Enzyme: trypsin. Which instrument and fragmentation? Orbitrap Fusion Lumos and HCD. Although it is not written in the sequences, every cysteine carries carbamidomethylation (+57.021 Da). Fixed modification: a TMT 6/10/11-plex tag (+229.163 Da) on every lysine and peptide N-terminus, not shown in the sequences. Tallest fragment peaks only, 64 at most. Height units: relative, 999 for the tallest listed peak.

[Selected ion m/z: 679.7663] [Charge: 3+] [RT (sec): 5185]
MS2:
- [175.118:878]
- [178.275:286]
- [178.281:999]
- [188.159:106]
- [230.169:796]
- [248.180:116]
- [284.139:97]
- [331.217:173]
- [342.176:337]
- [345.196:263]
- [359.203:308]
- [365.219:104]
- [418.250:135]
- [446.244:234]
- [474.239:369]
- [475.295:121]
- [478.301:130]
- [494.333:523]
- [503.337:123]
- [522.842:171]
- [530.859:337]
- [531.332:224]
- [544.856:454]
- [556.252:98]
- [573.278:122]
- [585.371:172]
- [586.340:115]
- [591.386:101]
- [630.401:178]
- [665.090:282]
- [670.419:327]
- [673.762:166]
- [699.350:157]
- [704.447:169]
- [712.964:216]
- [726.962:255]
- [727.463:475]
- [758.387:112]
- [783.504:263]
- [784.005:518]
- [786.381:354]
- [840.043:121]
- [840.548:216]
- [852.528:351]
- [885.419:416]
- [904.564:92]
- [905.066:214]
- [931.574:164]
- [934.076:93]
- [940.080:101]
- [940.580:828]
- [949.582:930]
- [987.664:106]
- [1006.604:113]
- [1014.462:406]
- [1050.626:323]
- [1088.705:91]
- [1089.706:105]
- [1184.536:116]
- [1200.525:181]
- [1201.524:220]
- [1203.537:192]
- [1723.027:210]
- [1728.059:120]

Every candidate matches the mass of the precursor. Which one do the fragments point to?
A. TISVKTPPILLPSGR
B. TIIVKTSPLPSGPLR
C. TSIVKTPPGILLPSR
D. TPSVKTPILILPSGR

Best fit: C
Number of matched b and y ions: 13 for A, 2 for B, 20 for C and 3 for D.

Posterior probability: 0.99
Assignments: y9 = 949.582 | y1 = 175.118 | intact tag = 230.169 | b5²⁺ = 494.333 | b6²⁺ = 544.856 | y8 = 852.528 | y3-NH3 = 342.176 | b9²⁺ = 670.419 | y10 = 1050.626 | y3 = 359.203 | b11²⁺ = 783.504 | b10²⁺ = 726.962 | b3 = 531.332 | b12²⁺ 13C = 840.548 | b4 = 630.401 | b1 = 331.217 | y5 = 585.371 | y11²⁺ = 704.447 | p-H2O³⁺ = 673.762 | y9-H2O = 931.574 | b2 = 418.250 | internal PPGIL = 478.301 | a3 = 503.337 | y9²⁺ = 475.295 | b12²⁺ = 840.043 | b5 = 987.664 | b6 13C = 1089.706 | internal PPGI = 365.219 | internal PPGILL = 591.386 | b6 = 1088.705